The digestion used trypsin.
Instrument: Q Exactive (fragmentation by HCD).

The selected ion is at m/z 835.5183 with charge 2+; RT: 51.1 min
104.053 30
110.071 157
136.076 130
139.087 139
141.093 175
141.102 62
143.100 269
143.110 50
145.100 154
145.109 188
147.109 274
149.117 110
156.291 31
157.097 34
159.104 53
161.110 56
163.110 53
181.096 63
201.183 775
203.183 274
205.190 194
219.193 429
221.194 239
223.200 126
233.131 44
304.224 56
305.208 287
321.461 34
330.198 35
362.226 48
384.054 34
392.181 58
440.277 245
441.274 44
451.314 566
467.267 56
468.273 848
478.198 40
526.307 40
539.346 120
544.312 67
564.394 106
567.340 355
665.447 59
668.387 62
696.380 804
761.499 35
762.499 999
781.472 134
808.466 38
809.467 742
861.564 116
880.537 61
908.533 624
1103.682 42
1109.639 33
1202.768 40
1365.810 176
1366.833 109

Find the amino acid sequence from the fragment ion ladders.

Precursor m/z = 835.5183, charge = 2+, neutral mass = 1669.022 Da.

y ladder as read from the C-terminus, with water plus a proton (19.018) as the base:
y1 451.314: +432.296 = K(+304.21)
y2 564.394: +113.080 = L/I
y3 665.447: +101.053 = T
y4 762.499: +97.052 = P
y5 861.564: +99.065 = V
y7 1103.682: +242.118 = maybe E + L/I, or N + Q; order not shown
y8 1202.768: +99.086 = V
What remains between the final y ion and the whole peptide (MH+)? 467.26 = Y with the terminal +304.21

Stepping through the b ions from the N-terminus, beginning from a proton (1.007):
b1 468.273: +467.266 = Y with the terminal +304.21
b2 567.340: +99.067 = V
b3 696.380: +129.040 = E
b4 809.467: +113.087 = L/I
b5 908.533: +99.066 = V

So the match is (itraq8)-YVELVPTIK(itraq8), and its mass works out to 1669.028 Da. Caveat: nothing in these steps tells L from I.

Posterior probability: 0.99
Labelled peaks:
  762.499 y4
  468.273 b1
  696.380 b3
  809.467 b4
  908.533 b5
  451.314 y1
  567.340 b2
  305.208 cleaved tag
  440.277 a1
  781.472 a4
  136.076 imm(Y)
  539.346 a2
  861.564 y5
  564.394 y2
  668.387 a3
  880.537 a5
  665.447 y3
  1103.682 y7
  1202.768 y8